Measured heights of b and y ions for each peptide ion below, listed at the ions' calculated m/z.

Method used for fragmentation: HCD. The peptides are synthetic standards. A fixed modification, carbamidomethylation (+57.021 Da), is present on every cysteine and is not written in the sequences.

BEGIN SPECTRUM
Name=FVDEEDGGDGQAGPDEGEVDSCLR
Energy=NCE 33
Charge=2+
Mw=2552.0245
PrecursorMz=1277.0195
        mz  rel. int. assignment
  175.1190        295        y1+
  247.1441        146        b2+
  288.2030        128        y2+
  362.1711        284        b3+
  448.2337        124        y3+
  535.2657        999        y4+
  650.2927        395        y5+
  749.3610        379        y6+
  878.4036        113        y7+
  935.4251        495        y8+
 1064.4677        561        y9+
 1276.5474        436       y11+
 1333.5688        957       y12+
 1404.6060        614       y13+
 1589.6860        264       y15+
 1704.7130        119       y16+
END SPECTRUM

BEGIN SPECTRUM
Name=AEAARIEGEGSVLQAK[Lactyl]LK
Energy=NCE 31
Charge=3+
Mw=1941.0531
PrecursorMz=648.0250
        mz  rel. int. assignment
  147.1128        999        y1+
  201.0870        553        b2+
  250.1348         59       b5++
  260.1969        177        y2+
  272.1241         99        b3+
  330.2080         30       y5++
  343.1612         35        b4+
  460.3130        185        y3+
  464.2302         64       b9++
  492.7409         84      b10++
  499.2623         47        b5+
  531.3501        514        y4+
  612.3464        133        b6+
  659.4086        572        y5+
  741.3890        151        b7+
  772.4927        550        y6+
  798.4105         74        b8+
  835.9754         32      y15++
  841.9390         63      b16++
  871.4940        223      y16++
  871.5612        153        y7+
  927.4531        171        b9+
  958.5931         11        y8+
  984.4745        148       b10+
 1015.6146         82        y9+
 1071.5065        469       b11+
 1144.6572         42       y10+
 1170.5750        150       b12+
 1201.6787         21       y11+
END SPECTRUM

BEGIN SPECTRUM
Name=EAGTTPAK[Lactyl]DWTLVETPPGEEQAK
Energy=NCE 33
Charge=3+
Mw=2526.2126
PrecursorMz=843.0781
        mz  rel. int. assignment
  147.1128        681        y1+
  201.0870        115        b2+
  218.1499        276        y2+
  258.1085        136        b3+
  346.2085        352        y3+
  475.2511        387        y4+
  557.2566        469        b6+
  604.2937        326        y5+
 1155.5422        209      b21++
 1164.0737        999      y21++
END SPECTRUM

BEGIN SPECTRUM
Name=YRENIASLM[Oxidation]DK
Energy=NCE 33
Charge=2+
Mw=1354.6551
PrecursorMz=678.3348
        mz  rel. int. assignment
  147.1128        720        y1+
  262.1397        893        y2+
  320.1717         95        b2+
  374.1928         44       b6++
  409.1751        439        y3+
  417.7089         92       b7++
  449.2143         57        b3+
  522.2592        113        y4+
  563.2573        204        b4+
  596.8032         60      y10++
  605.2820         36      b10++
  609.2913        194        y5+
  676.3413        297        b5+
  680.3284        195        y6+
  747.3784        640        b6+
  793.4124        409        y7+
  834.4105        999        b7+
  907.4553         51        y8+
  947.4945        928        b8+
 1036.4979        104        y9+
 1094.5299        280        b9+
 1209.5569        269       b10+
END SPECTRUM

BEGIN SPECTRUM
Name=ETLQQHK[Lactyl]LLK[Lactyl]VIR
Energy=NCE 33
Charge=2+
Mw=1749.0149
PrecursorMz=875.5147
        mz  rel. int. assignment
  175.1190        467        y1+
  231.0975        143        b2+
  288.2030        132        y2+
  344.1816         55        b3+
  387.2714        183        y3+
  472.2402         78        b4+
  575.8690        218       y8++
  587.3875        254        y4+
  600.2988         34        b5+
  639.8983         25       y9++
  682.3826         16      b10++
  700.4716        335        y5+
  703.9276         31      y10++
  737.3577         98        b6+
  760.4696        128      y11++
  810.9934         40      y12++
  813.5557        663        y6+
  937.4738        129        b7+
 1013.6718        922        y7+
 1050.5579         78        b8+
 1150.7307        999        y8+
 1163.6418         92        b9+
 1278.7892        584        y9+
 1363.7579         48       b10+
 1406.8478        184       y10+
 1462.8264         24       b11+
 1519.9319         37       y11+
END SPECTRUM

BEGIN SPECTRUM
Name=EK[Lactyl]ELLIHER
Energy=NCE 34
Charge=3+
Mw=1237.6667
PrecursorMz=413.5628
        mz  rel. int. assignment
  175.1190        555        y1+
  221.1139        288       y3++
  277.6559        158       y4++
  304.1616        286        y2+
  330.1660         69        b2+
  334.1979         97       y5++
  390.7400         46       y6++
  441.2205        999        y3+
  455.2613         42       y7++
  459.2086         57        b3+
  554.3045        599        y4+
  555.3193        191       y8++
  667.3886        279        y5+
  780.4727        100        y6+
  909.5153         34        y7+
END SPECTRUM